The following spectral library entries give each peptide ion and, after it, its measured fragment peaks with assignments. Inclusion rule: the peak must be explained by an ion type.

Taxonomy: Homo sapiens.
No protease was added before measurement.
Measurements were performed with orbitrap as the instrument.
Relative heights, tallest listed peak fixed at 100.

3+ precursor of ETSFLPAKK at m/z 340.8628
443.298, 100 y4
86.097, 59 Imm-L/I
120.081, 43 Imm-F
207.113, 34 int SF-CO
129.102, 27 y1-H2O
556.382, 27 y5
235.108, 20 int SF
84.045, 18 Imm-E-H2O
74.061, 12 y1^2
297.193, 12 int PAK
275.208, 10 y2
233.164, 9 int FL-CO
84.082, 9 Imm-K-NH3
346.246, 8 y3
790.487, 8 y7
147.113, 7 y1
213.088, 6 b2-H2O
200.140, 6 int AK
300.118, 6 b3-H2O
102.055, 5 a1
169.098, 5 int PA
130.087, 4 y1-NH3
141.103, 3 int PA-CO
261.158, 3 int FL
703.449, 3 y6
203.103, 2 a2
Probability correct: 99%

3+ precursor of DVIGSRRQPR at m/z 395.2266
952.545, 100 y8-NH3
1068.639, 84 y9
969.570, 74 y8
187.108, 54 a2
839.461, 48 y7-NH3
856.488, 26 y7
86.097, 15 Imm-L/I
215.103, 8 b2
476.285, 6 y8-H2O^2
175.120, 5 y1
400.232, 3 y3
419.741, 3 y7-H2O^2
88.040, 3 a1
272.171, 3 y2
112.087, 2 Imm-R-NH3
Probability correct: 99%